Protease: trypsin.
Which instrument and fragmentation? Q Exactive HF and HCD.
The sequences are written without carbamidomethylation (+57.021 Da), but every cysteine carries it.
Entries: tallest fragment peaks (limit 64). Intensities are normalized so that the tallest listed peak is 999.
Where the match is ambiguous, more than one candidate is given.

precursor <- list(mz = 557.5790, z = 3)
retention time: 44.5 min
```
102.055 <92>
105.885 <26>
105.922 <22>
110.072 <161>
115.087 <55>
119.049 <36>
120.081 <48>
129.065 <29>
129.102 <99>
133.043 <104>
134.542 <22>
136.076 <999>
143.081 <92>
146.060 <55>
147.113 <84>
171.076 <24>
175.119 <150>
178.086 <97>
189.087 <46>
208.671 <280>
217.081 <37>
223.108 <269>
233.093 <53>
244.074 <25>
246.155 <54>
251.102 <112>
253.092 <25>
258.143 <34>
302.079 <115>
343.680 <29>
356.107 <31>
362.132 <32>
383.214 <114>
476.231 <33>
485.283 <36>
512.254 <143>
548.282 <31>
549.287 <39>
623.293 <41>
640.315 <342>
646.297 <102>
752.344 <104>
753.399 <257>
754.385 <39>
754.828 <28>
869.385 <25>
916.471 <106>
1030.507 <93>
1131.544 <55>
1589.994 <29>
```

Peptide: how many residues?
A total of 13 residues.

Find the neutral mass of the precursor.
First m/z − 1.00728, then × 3: 1669.715 Da.

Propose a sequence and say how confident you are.
YSECTNYLQEHAR - 0.99

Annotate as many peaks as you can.
y1: 175.119
y2: 246.155
y3: 383.214
y4: 512.254
y5: 640.315
y6: 753.399
y7: 916.471
y8: 1030.507
y9: 1131.544
y10++: 646.297
b2: 251.102
y5-NH3: 623.293
b2-H2O: 233.093
b3-H2O: 362.132
a2: 223.108
SE-CO internal: 189.087
SE internal: 217.081
immonium E: 102.055
immonium H: 110.072
immonium C(cam): 133.043
immonium Y: 136.076